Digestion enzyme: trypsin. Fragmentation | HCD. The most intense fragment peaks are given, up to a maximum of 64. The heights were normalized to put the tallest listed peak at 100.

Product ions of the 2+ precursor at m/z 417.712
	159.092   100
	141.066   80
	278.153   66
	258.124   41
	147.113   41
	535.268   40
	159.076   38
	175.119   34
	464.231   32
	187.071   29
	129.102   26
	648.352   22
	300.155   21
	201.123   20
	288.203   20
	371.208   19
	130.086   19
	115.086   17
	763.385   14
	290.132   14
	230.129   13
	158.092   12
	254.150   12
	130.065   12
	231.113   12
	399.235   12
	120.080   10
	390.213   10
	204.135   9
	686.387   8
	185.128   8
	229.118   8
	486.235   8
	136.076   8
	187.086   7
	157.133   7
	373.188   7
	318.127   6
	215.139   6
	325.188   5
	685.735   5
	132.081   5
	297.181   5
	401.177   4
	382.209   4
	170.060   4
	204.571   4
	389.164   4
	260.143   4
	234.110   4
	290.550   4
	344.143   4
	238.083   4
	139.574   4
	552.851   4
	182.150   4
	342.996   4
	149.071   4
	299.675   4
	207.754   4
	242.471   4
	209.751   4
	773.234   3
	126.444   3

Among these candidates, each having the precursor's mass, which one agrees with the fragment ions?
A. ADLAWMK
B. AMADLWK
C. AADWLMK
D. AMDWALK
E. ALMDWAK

It is A, ADLAWMK. b and y ion matches: 8 for A, 2 for B, 3 for C, 2 for D and 3 for E.

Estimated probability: 99%
Fragment annotation:
- y1-H2O, 129.102
- y1-NH3, 130.086
- y1, 147.113
- internal LA-CO, 157.133
- a2, 159.076
- imm. W, 159.092
- internal LA, 185.128
- b2, 187.071
- internal DL-CO, 201.123
- internal DL, 229.118
- internal AW-CO, 230.129
- internal AW, 258.124
- y2-H2O, 260.143
- y2, 278.153
- internal WM-CO, 290.132
- b3, 300.155
- internal WM, 318.127
- internal LAW, 371.208
- y6-H2O^2+, 373.188
- internal AWM, 389.164
- y3, 464.231
- internal DLAW, 486.235
- y4, 535.268
- y5, 648.352
- y6, 763.385